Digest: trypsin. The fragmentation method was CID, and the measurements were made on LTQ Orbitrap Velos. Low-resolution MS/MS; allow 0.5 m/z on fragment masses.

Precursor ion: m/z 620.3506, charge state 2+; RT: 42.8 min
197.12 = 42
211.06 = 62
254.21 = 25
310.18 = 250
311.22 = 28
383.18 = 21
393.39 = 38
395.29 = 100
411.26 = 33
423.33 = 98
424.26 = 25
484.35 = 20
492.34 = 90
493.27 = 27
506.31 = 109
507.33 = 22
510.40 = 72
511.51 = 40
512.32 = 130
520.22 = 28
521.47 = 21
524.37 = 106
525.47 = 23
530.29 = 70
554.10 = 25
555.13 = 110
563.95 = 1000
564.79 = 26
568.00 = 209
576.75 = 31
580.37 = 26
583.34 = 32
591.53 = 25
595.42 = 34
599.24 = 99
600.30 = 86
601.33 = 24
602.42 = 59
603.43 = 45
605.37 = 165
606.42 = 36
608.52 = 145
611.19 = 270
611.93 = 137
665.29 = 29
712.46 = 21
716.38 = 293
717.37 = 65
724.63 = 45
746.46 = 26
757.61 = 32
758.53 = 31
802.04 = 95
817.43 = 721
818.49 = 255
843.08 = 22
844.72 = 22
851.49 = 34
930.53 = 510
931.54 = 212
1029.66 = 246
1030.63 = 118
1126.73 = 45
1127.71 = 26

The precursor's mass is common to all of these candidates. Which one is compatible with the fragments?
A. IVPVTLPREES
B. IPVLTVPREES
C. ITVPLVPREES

IPVLTVPREES, option B. Matched fragment ions of the b and y series: 7 for A, 12 for B and 7 for C.

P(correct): 99%
Peak annotations: b_2 at 211.06; b_3 at 310.18; a_4 at 395.29; b_4 at 423.33; b_4 isotope at 424.26; b_5-H2O at 506.31; b_5-H2O isotope at 507.33; y_4 at 520.22; b_5 at 524.37; b_5 isotope at 525.47; y_10^2 at 563.95; b_10^2 at 568.00; a_6 at 595.42; y_5-H2O at 599.24; b_6-H2O at 605.37; b_6-H2O isotope at 606.42; prec-H2O^2 at 611.19; y_6 at 716.38; y_6 isotope at 717.37; y_7 at 817.43; y_7 isotope at 818.49; y_8 at 930.53; y_8 isotope at 931.54; y_9 at 1029.66; y_9 isotope at 1030.63; y_10 at 1126.73; y_10 isotope at 1127.71